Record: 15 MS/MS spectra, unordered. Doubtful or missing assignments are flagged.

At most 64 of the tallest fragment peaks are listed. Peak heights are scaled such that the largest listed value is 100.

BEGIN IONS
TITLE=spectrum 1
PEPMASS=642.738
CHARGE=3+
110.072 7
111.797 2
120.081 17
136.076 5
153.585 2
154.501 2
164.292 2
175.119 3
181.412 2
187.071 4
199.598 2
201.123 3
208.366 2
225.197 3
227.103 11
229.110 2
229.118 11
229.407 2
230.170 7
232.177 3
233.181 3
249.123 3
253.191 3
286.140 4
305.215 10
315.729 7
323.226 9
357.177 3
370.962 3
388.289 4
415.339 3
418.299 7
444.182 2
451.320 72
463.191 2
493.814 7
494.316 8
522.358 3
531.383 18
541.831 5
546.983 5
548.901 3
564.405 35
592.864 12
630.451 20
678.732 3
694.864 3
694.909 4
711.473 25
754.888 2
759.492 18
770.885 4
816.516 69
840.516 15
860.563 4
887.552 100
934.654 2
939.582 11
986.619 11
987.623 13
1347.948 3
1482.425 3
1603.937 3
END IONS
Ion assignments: 451.320 = y1 +K(+304.21) | 564.405 = y2 +I | 711.473 = y3 +F | 840.516 = y4 +E | 939.582 = y5 +V | 418.299 = b1 +(+304.21)-L | 531.383 = b2 +I | 630.451 = b3 +V | 759.492 = b4 +E | 816.516 = b5 +G | 887.552 = b6 +A | 986.619 = b7 +V | 187.071 = internal-EG | 201.123 = internal-VE-CO | 229.118 = internal-VE | 286.140 = internal-VEG | 357.177 = internal-VEGA | 120.081 = Imm-F | 305.215 = tag ion | 987.623 = b7 M+1
Peptide call: (+304.21)-LIVEGAVVEFIK(+304.21) via the M+1 peak
Confidence in the match: high
Lower-ranked matches: none close
Intensity explained: 73%
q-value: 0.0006
Source protein: Titin (TTN, A0A9F5I8Y1)
Taxon: Python bivittatus

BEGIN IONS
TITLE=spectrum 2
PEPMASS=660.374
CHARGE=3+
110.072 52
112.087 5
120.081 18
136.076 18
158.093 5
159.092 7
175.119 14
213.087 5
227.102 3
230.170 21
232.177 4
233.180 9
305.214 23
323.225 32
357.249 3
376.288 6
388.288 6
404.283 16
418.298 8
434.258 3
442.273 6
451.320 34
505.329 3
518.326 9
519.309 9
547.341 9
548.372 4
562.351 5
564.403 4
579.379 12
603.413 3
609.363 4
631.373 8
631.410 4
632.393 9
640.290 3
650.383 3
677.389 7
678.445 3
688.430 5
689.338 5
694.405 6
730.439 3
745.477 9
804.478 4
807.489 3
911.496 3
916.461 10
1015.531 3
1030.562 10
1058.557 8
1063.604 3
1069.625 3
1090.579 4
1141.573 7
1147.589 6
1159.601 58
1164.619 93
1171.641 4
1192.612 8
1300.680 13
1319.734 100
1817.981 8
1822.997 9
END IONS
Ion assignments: 451.320 = y1 +K(+304.21) | 579.379 = y2 +Q | 678.445 = y3 +V | 807.489 = y4 +E | 677.389 = b3 +(+304.21)-RTD | 911.496 = b5 +SF | 1058.557 = b6 +F | 1171.641 = b7 +L | 1300.680 = b8 +E | 562.351 = y2-NH3 | 1030.562 = a6 | 112.087 = Imm-R-NH3 | 120.081 = Imm-F | 305.214 = tag ion
Peptide call: (+304.21)-RTDSFFLEVQK(+304.21) via the M+1 peak
Confidence in the match: medium
Lower-ranked matches: none close

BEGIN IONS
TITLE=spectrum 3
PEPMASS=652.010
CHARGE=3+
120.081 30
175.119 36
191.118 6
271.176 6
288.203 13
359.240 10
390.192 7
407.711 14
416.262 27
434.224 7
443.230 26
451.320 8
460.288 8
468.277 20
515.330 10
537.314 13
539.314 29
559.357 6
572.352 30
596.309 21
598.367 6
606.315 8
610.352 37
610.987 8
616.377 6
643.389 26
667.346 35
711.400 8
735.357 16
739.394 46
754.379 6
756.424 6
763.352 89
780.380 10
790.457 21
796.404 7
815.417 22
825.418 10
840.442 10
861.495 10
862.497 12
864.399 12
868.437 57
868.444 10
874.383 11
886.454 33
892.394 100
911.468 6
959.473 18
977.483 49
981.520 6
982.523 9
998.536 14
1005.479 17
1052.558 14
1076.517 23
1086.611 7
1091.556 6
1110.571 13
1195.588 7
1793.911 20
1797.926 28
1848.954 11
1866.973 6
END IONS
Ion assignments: 175.119 = y1 +R | 288.203 = y2 +L | 359.240 = y3 +A | 460.288 = y4 +T | 559.357 = y5 +V | 468.277 = b1 +(+304.21)-Y | 539.314 = b2 +A | 610.352 = b3 +A | 763.352 = b4 +E(+23.96) | 892.394 = b5 +E | 1005.479 = b6 +I | 1076.517 = b7 +A | 271.176 = y2-NH3 | 735.357 = y14-NH3^2+ | 874.383 = b5-H2O | 864.399 = a5 | 977.483 = a6 | 120.081 = Imm-F
Peptide call: (+304.21)-YAAEEIAFATVTALR, carrying an aluminium ion in place of three protons (+23.958 Da) at an undetermined site
Confidence in the match: fairly high
Lower-ranked matches: none close
Source protein: Fructose-bisphosphate aldolase (ALDOA, A0A9F2MXU9)
Taxon: Python bivittatus

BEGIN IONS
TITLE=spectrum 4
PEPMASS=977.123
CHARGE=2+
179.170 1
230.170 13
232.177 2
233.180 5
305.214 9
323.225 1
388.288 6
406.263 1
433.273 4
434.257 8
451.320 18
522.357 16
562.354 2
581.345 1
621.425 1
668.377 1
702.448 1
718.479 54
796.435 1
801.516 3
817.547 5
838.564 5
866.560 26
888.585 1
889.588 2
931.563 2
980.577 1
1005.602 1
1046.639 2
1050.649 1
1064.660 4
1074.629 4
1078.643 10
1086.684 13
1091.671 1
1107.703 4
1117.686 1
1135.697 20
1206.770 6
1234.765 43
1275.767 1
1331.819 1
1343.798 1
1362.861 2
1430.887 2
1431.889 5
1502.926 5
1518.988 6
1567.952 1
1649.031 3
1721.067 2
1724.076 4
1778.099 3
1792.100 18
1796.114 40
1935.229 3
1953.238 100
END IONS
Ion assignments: 451.320 = y1 +K(+304.21) | 522.357 = y2 +A | 621.425 = y3 +V | 718.479 = y4 +P | 817.547 = y5 +V | 888.585 = y6 +A | 1086.684 = y8 +PT | 1518.988 = y9 +K(+304.21) | 434.257 = b1 +(+304.21)-E | 866.560 = b2 +K(+304.21) | 1064.660 = b4 +PT | 1135.697 = b5 +A | 1234.765 = b6 +V | 1331.819 = b7 +P | 1430.887 = b8 +V | 1117.686 = b5-H2O | 406.263 = a1 | 838.564 = a2 | 1107.703 = a5 | 1206.770 = a6 | 702.448 = internal-K(+304.21)PTA | 305.214 = tag ion | 889.588 = y6 M+1 | 1431.889 = b8 M+1
Peptide call: (+304.21)-EK(+304.21)PTAVPVAK(+304.21) via the M+1 peak
Confidence in the match: high
Lower-ranked matches: none close
Intensity explained: 50%
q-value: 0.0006
Source protein: Titin (TTN, A0A9F5I8Y1)
Taxon: Python bivittatus

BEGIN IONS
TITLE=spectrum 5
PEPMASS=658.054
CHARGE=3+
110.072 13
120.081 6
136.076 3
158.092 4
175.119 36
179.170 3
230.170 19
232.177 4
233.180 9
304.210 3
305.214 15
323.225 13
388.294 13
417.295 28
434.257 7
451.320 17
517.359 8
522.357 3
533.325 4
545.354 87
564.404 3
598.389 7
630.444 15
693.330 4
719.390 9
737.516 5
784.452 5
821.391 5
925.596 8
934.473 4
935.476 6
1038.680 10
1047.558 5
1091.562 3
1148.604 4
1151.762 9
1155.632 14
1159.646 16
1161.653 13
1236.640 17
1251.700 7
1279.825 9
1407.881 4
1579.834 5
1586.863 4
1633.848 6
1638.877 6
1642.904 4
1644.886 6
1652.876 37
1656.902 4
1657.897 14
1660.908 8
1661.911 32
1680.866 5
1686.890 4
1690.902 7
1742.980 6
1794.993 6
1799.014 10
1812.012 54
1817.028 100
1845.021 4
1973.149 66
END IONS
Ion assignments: 175.119 = y1 +R | 693.330 = y5 | 821.391 = y6 +Q | 934.473 = y7 +L | 1047.558 = y8 +I | 1148.604 = y9 +T | 737.516 = b1 +(+304.21)-K(+304.21) | 925.596 = b3 +ST | 1038.680 = b4 +I | 1151.762 = b5 +L | 1279.825 = b6 +Q | 1407.881 = b7 +Q | 158.092 = y1-NH3 | 120.081 = Imm-F | 305.214 = tag ion
Peptide call: (+304.21)-K(+304.21)STILQQQFN(+0.98)R
Confidence in the match: medium
Lower-ranked matches: (+304.21)-K(+304.21)STILQQQ(+0.98)FNR [very low]
The site of the modification is ambiguous.
Source protein: Talin-2 isoform X1 (TLN2, A0A9F2NHH7)
Taxon: Python bivittatus

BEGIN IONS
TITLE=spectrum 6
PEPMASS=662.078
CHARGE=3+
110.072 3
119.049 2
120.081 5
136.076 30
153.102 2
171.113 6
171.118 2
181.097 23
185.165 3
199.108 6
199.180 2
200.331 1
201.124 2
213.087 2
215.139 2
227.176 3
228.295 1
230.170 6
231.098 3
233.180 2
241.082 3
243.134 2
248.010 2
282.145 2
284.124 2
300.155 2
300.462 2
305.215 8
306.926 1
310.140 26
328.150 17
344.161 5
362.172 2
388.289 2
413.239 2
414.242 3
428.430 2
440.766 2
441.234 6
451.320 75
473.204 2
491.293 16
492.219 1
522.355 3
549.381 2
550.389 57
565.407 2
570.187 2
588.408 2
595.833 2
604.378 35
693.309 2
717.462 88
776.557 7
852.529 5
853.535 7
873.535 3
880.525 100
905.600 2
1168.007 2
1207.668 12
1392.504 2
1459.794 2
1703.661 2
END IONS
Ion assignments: 451.320 = y1 +K(+304.21) | 550.389 = y2 +V | 776.557 = y4 +IL | 905.600 = y5 +E | 491.293 = b1 +(+304.21)-W | 604.378 = b2 +L | 717.462 = b3 +L | 880.525 = b4 +Y | 1207.668 = b7 +PTE | 852.529 = a4 | 171.113 = internal-PT-CO | 181.097 = internal-PT-H2O | 199.108 = internal-PT | 199.180 = internal-LL-CO | 213.087 = internal-TE-H2O | 215.139 = internal-EI-CO | 227.176 = internal-LL | 231.098 = internal-TE | 243.134 = internal-EI | 310.140 = internal-PTE-H2O | 328.150 = internal-PTE | 344.161 = internal-YPT-H2O | 362.172 = internal-YPT | 441.234 = internal-PTEI | 136.076 = Imm-Y | 305.215 = tag ion | 853.535 = a4 M+1
Peptide call: (+304.21)-WLLYPTEILVK(+304.21) via the M+1 peak
Confidence in the match: high
Lower-ranked matches: none close
Intensity explained: 87%
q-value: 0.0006
Source protein: Integrin alpha-3 (ITGA3, A0A9F2KVI7)
Taxon: Python bivittatus

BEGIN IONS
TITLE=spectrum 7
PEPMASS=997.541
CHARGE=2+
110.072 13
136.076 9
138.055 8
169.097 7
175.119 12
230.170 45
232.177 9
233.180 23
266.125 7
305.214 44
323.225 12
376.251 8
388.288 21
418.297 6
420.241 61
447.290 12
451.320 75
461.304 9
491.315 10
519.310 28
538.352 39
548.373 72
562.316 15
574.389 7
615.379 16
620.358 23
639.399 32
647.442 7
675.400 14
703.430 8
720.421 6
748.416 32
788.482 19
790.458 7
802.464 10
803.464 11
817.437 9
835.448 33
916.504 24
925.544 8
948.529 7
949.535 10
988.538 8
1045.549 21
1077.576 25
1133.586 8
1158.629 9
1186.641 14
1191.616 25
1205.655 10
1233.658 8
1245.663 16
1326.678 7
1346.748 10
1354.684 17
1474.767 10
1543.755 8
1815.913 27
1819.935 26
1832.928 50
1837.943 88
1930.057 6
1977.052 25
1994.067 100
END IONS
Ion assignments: 451.320 = y1 +K(+304.21) | 538.352 = y2 +S | 639.399 = y3 +T | 802.464 = y4 +Y | 916.504 = y5 +N | 1045.549 = y6 +E | 1158.629 = y7 +L | 1245.663 = y8 +S | 1474.767 = y10 +TQ | 420.241 = b1 +(+304.21)-D | 519.310 = b2 +V | 620.358 = b3 +T | 748.416 = b4 +Q | 835.448 = b5 +S | 948.529 = b6 +L | 1077.576 = b7 +E | 1191.616 = b8 +N | 1354.684 = b9 +Y | 817.437 = b5-H2O | 491.315 = a2 | 720.421 = a4 | 1326.678 = a9 | 136.076 = Imm-Y | 305.214 = tag ion | 803.464 = y4 M+1 | 949.535 = b6 M+1
Peptide call: (+304.21)-DVTQSLENYTSK(+304.21) via the M+1 peak
Confidence in the match: high
Lower-ranked matches: none close
Intensity explained: 44%
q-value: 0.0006
Source protein: Trafficking protein particle complex subunit 9 (TRAPPC9, A0A9F5MVL9)
Taxon: Python bivittatus

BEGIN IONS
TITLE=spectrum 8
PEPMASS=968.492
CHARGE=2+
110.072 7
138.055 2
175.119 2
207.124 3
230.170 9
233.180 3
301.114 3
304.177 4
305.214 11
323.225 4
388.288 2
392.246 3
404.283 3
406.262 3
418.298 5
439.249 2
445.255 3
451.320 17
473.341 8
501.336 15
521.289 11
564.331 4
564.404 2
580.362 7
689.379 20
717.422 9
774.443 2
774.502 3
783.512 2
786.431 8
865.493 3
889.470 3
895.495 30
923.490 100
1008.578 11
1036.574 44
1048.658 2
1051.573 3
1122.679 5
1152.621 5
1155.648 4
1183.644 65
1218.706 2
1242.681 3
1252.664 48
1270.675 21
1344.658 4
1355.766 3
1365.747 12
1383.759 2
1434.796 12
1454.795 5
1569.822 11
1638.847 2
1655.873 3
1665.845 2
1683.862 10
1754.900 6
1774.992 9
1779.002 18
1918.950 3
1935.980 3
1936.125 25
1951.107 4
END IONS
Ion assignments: 1344.658 = y12 | 392.246 = b1 +(+304.21)-S | 521.289 = b2 +E | 689.379 = b4 +AP | 786.431 = b5 +P | 923.490 = b6 +H | 1036.574 = b7 +I | 1183.644 = b8 +F | 1270.675 = b9 +S | 1383.759 = b10 +I | 1454.795 = b11 +A | 1569.822 = b12 +D | 1683.862 = b13 +N | 1754.900 = b14 +A | 1252.664 = b9-H2O | 1365.747 = b10-H2O | 1665.845 = b13-H2O | 564.331 = a3 | 895.495 = a6 | 1008.578 = a7 | 1155.648 = a8 | 1242.681 = a9 | 1355.766 = a10 | 1655.873 = a13 | 1935.980 = parent | 301.114 = internal-ADN | 445.255 = internal-PPHI | 110.072 = Imm-H | 305.214 = tag ion
Peptide call: (+304.21)-SEAPPHIFSIADNAY
Confidence in the match: high
Lower-ranked matches: none close
Intensity explained: 69%
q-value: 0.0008
Source protein: Myosin heavy chain, cardiac muscle isoform isoform X3 (LOC103050634, A0A9F2QWV4)
Taxon: Python bivittatus

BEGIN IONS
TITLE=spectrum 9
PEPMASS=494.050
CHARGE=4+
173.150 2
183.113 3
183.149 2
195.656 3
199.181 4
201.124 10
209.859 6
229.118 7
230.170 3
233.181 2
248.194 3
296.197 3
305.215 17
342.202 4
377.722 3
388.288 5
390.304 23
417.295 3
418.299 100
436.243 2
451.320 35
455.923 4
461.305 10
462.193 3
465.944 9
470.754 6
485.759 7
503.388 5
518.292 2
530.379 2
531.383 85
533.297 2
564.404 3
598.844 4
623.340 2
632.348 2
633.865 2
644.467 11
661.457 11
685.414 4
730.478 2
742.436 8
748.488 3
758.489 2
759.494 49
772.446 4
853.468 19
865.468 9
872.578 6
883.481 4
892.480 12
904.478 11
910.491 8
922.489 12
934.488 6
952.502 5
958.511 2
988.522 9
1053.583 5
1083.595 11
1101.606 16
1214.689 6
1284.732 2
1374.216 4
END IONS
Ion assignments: 451.320 = y1 +K(+304.21) | 564.404 = y2 +I | 661.457 = y3 +P | 748.488 = y4 +S | 988.522 = y6 +SE(+23.96) | 1101.606 = y7 +I | 1214.689 = y8 +L | 418.299 = b1 +(+304.21)-I | 531.383 = b2 +I | 644.467 = b3 +L | 759.494 = b4 +D | 872.578 = b5 +L | 730.478 = y4-H2O | 883.481 = y5-H2O | 485.759 = y6-H2O^2+ | 1083.595 = y7-H2O | 598.844 = y8-H2O^2+ | 390.304 = a1 | 503.388 = a2 | 183.113 = internal-IS-H2O | 201.124 = internal-IS | 229.118 = internal-LD | 342.202 = internal-ILD | 305.215 = tag ion
Peptide call: (+304.21)-IILDLISESPIK(+304.21) with an aluminium ion in place of three protons (+23.958 Da) (unlocalised)
Confidence in the match: fairly high
Lower-ranked matches: none close
Source protein: Heterogeneous nuclear ribonucleoprotein K (HNRNPK, A0A9F2R018)
Taxon: Python bivittatus

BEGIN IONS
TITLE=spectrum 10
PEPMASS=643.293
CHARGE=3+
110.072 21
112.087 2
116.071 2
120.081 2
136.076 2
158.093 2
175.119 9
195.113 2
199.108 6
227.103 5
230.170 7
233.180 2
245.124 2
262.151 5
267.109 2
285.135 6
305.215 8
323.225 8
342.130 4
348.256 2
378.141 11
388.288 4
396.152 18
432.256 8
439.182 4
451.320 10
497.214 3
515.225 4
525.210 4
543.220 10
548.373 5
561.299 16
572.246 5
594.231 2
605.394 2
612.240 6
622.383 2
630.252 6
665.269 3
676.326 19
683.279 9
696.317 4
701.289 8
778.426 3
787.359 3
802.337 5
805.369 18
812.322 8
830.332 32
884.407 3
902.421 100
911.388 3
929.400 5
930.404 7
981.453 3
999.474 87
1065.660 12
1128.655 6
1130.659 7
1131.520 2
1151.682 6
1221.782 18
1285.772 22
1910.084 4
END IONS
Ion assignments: 175.119 = y1 +R | 262.151 = y2 +S | 432.256 = y4 +AV | 561.299 = y5 +E | 676.326 = y6 +D | 805.369 = y7 +E | 902.421 = y8 +P | 999.474 = y9 +P | 396.152 = b3 +EEH | 543.220 = b4 +F | 630.252 = b5 +S | 701.289 = b6 +A | 830.332 = b7 +E | 929.400 = b8 +V | 158.093 = y1-NH3 | 245.124 = y2-NH3 | 787.359 = y7-H2O | 884.407 = y8-H2O | 378.141 = b3-H2O | 525.210 = b4-H2O | 612.240 = b5-H2O | 683.279 = b6-H2O | 812.322 = b7-H2O | 911.388 = b8-H2O | 515.225 = a4 | 802.337 = a7 | 195.113 = internal-PP | 199.108 = internal-PE-CO | 227.103 = internal-PE | 267.109 = internal-EH | 285.135 = internal-HF | 342.130 = internal-PED | 439.182 = internal-PPED | 110.072 = Imm-H | 112.087 = Imm-R-NH3 | 120.081 = Imm-F
Peptide call: EEHFSAEVPPEDEAVSR
Confidence in the match: high
Lower-ranked matches: none close
Intensity explained: 74%
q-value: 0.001
Source protein: Titin (TTN, A0A9F5I8Y1)
Taxon: Python bivittatus

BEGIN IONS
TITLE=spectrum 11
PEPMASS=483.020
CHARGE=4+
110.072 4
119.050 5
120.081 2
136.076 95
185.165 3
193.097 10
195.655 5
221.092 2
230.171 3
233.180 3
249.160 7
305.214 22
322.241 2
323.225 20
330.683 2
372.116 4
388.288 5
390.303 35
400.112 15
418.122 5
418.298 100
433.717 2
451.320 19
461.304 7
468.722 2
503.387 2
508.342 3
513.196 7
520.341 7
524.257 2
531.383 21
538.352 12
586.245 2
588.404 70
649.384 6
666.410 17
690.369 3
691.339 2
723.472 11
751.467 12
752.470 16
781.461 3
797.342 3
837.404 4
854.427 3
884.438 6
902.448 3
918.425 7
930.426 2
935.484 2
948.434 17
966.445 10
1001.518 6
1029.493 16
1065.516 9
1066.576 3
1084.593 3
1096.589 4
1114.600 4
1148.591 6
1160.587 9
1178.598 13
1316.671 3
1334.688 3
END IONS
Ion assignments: 451.320 = y1 +K(+304.21) | 538.352 = y2 +S | 666.410 = y3 +Q | 966.445 = y5 +E(+23.96)M(+15.99) | 1065.516 = y6 +V | 1178.598 = y7 +I | 418.298 = b1 +(+304.21)-I | 531.383 = b2 +L | 588.404 = b3 +G | 751.467 = b4 +Y | 520.341 = y2-H2O | 649.384 = y3-NH3 | 902.448 = y5-CH4SO | 948.434 = y5-H2O | 1001.518 = y6-CH4SO | 524.257 = y6-H2O^2+ | 1114.600 = y7-CH4SO | 1160.587 = y7-H2O | 1334.688 = y9-CH4SO | 691.339 = y9-NH3^2+ | 390.303 = a1 | 503.387 = a2 | 723.472 = a4 | 193.097 = internal-GY-CO | 221.092 = internal-GY | 400.112 = internal-VE(+23.96)M(+15.99) | 513.196 = internal-IVE(+23.96)M(+15.99) | 136.076 = Imm-Y | 305.214 = tag ion
Peptide call: (+304.21)-ILGYIVEM(+15.99)QSK(+304.21) and an aluminium ion in place of three protons (+23.958 Da), position not fixed by the fragments
Confidence in the match: fairly high
Lower-ranked matches: none close
Source protein: Titin (TTN, A0A9F5I8Y1)
Taxon: Python bivittatus

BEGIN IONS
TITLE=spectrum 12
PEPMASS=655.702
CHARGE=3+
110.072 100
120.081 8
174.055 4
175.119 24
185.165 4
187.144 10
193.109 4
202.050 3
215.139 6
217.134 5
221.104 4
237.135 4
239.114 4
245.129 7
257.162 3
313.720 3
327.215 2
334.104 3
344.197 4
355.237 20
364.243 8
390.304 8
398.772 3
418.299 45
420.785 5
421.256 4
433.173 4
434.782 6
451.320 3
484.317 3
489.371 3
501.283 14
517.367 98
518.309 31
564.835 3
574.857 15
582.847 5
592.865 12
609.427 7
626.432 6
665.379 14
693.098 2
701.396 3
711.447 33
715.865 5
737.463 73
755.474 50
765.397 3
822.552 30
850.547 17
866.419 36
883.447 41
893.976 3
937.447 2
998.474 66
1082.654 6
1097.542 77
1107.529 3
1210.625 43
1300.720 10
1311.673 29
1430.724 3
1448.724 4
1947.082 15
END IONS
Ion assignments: 175.119 = y1 +R | 421.256 = y3 +FV | 518.309 = y4 +P | 665.379 = y5 +F | 883.447 = y6 +W(+31.99) | 998.474 = y7 +D | 1097.542 = y8 +V | 1210.625 = y9 +L | 1311.673 = y10 +T | 1448.724 = y11 +H | 418.299 = b1 +(+304.21)-I | 517.367 = b2 +V | 755.474 = b4 +HT | 434.782 = b5^2+ +L | 484.317 = b6^2+ +V | 1082.654 = b7 +D | 1300.720 = b8 +W(+31.99) | 257.162 = y2-NH3 | 501.283 = y4-NH3 | 866.419 = y6-NH3 | 1430.724 = y11-H2O | 715.865 = y11-H2O^2+ | 765.397 = y12-H2O^2+ | 737.463 = b4-H2O | 850.547 = b5-H2O | 390.304 = a1 | 489.371 = a2 | 626.432 = a3 | 187.144 = internal-TL-CO | 215.139 = internal-TL | 217.134 = internal-FP-CO | 221.104 = internal-HT-H2O | 237.135 = internal-VH | 239.114 = internal-HT | 245.129 = internal-FP | 334.104 = internal-DW(+31.99) | 344.197 = internal-PFV | 433.173 = internal-VDW(+31.99) | 110.072 = Imm-H | 120.081 = Imm-F
Peptide call: (+304.21)-IVHTLVDW(+31.99)FPFVR
Confidence in the match: fairly high
Lower-ranked matches: none close
Intensity explained: 82%
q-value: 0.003
Source protein: Transmembrane protein 43 (TMEM43, A0A9F2WBE0)
Taxon: Python bivittatus

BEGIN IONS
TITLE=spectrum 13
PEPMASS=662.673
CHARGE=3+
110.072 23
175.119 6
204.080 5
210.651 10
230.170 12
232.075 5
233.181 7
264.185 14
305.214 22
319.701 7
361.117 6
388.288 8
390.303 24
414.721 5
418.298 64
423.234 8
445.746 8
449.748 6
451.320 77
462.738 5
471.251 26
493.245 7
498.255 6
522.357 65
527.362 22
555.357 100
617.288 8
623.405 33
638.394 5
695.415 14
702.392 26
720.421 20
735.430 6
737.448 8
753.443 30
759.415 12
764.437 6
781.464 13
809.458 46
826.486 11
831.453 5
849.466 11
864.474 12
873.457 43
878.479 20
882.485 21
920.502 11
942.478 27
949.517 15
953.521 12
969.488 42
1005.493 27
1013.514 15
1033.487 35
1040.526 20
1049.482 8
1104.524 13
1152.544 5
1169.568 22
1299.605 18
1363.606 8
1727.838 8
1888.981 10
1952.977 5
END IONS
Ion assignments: 451.320 = y1 +K(+304.21) | 522.357 = y2 +A | 623.405 = y3 +T | 737.448 = y4 +N | 418.298 = b1 +(+304.21)-I | 555.357 = b2 +H | 1049.482 = b6 | 1363.606 = b9 +AEN | 720.421 = y4-NH3 | 849.466 = y5-NH3 | 920.502 = y6-NH3 | 390.303 = a1 | 527.362 = a2 | 361.117 = internal-C(+57.02)AE | 110.072 = Imm-H | 305.214 = tag ion
Peptide call: (+304.21)-IHM(+31.99)GNC(+57.02)AENTAK(+304.21)
Confidence in the match: fairly high
Lower-ranked matches: none close
Intensity explained: 42%
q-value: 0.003
Source protein: acetyl-CoA C-acetyltransferase (ACAT1, A0A9F2R6Q9)
Taxon: Python bivittatus

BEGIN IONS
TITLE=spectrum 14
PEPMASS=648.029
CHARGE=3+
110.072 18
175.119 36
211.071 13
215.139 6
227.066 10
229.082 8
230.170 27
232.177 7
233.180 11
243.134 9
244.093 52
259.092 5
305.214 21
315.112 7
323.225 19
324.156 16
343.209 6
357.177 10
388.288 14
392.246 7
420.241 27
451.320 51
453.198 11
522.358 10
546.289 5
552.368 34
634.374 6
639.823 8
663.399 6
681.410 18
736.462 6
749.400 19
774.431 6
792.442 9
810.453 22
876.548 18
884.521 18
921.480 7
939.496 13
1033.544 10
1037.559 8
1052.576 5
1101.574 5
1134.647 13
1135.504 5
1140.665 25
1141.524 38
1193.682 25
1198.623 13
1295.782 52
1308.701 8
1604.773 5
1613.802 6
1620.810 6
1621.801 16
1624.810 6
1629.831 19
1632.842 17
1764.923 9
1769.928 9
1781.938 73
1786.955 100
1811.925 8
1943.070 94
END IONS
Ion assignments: 175.119 = y1 +R | 736.462 = y3 +K(+304.21)E | 1193.682 = y7 | 1308.701 = y8 +D | 392.246 = b1 +(+304.21)-S | 634.374 = b3 +LE | 749.400 = b4 +D | 305.214 = tag ion
Peptide call: (+304.21)-SLEDSQIEK(+304.21)ER
Confidence in the match: low
Lower-ranked matches: (+304.21)-DIAVSQDVEETK(+304.21) [very low]
More than one peptide fits the precursor and some of the fragments.

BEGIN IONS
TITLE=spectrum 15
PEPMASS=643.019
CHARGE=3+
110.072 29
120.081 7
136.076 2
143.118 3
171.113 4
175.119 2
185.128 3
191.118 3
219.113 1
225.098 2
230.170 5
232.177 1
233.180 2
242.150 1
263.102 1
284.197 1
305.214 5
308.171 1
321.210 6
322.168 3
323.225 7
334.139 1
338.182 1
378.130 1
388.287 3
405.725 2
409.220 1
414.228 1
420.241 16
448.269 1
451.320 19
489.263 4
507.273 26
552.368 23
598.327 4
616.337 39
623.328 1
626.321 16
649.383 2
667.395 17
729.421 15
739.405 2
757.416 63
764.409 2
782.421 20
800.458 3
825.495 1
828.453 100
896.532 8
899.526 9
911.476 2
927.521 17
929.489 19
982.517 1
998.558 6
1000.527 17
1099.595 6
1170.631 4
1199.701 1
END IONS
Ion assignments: 451.320 = y1 +K(+304.21) | 552.368 = y2 +T | 667.395 = y3 +D | 782.421 = y4 +D | 929.489 = y5 +F | 1000.527 = y6 +A | 1099.595 = y7 +V | 1170.631 = y8 +A | 420.241 = b1 +(+304.21)-N(+0.98) | 507.273 = b2 +S | 757.416 = b4 +HI | 828.453 = b5 +A | 927.521 = b6 +V | 998.558 = b7 +A | 649.383 = y3-H2O | 764.409 = y4-H2O | 911.476 = y5-H2O | 982.517 = y6-H2O | 489.263 = b2-H2O | 626.321 = b3-H2O | 739.405 = b4-H2O | 405.725 = b5-H2O^2+ | 616.337 = a3 | 729.421 = a4 | 800.458 = a5 | 899.526 = a6 | 143.118 = internal-AV-CO | 171.113 = internal-AV | 185.128 = internal-IA | 191.118 = internal-AF-CO | 219.113 = internal-AF | 225.098 = internal-SH | 242.150 = internal-AVA | 263.102 = internal-FD | 284.197 = internal-IAV | 334.139 = internal-AFD | 338.182 = internal-SHI | 378.130 = internal-FDD | 409.220 = internal-SHIA | 110.072 = Imm-H | 120.081 = Imm-F | 305.214 = tag ion
Peptide call: (+304.21)-N(+0.98)SHIAVAFDDTK(+304.21)
Confidence in the match: high
Lower-ranked matches: none close
Intensity explained: 91%
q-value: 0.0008
Source protein: Laminin subunit alpha-2 (LAMA2, A0A9F5ICV6)
Taxon: Python bivittatus

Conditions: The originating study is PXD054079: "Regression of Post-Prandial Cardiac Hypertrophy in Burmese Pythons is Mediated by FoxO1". The sample originates from Python bivittatus. Enzyme used for proteolysis: trypsin. Spectrometer: Q Exactive HF-X. Fragments with a clear isotope pattern were recalculated as singly charged ions.